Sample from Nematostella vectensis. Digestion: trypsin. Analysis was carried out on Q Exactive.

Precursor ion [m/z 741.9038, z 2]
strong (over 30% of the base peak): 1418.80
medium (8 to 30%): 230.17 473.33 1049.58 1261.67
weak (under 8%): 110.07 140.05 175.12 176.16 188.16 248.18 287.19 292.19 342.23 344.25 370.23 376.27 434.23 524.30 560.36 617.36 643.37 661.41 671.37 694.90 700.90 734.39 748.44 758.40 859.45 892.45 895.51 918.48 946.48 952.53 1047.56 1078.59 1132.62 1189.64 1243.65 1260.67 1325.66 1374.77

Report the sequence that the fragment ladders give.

Precursor at m/z 741.9038 and 2+, hence neutral mass 1481.793 Da.

For the y series, read from the C-terminus and start from water plus a proton (19.018):
y1 376.27: +357.25 = K(+229.16)
y2 473.33: +97.06 = P
y3 560.36: +87.03 = S
y4 661.41: +101.05 = T
y5 748.44: +87.03 = S
y6 895.51: +147.07 = F
y7 952.53: +57.02 = G
y8 1049.58: +97.05 = P
What is left from the last y ion to MH+: 433.22 = a mass that would fit G + M(+15.99), after taking off the terminal +229.16

b-ion ladder, read starting at the N-terminus, from a single proton (1.007):
b1 287.19: +286.18 = G with the terminal +229.16
b2 434.23: +147.04 = M(+15.99)

The peptide matched here is [TMT6plex]-GM[Oxidation]PGFSTSPK[TMT6plex]; its mass is calculated as 1481.795 Da.

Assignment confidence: high
Peak identities:
230.17  cleaved tag
287.19  b1
370.23  b2-CH4SO
376.27  y1
434.23  b2
473.33  y2
524.30  b4-CH4SO
560.36  y3
661.41  y4
671.37  b5-CH4SO
748.44  y5
758.40  b6-CH4SO
859.45  b7-CH4SO
895.51  y6
946.48  b8-CH4SO
952.53  y7
1049.58  y8
1132.62  y9-CH4SO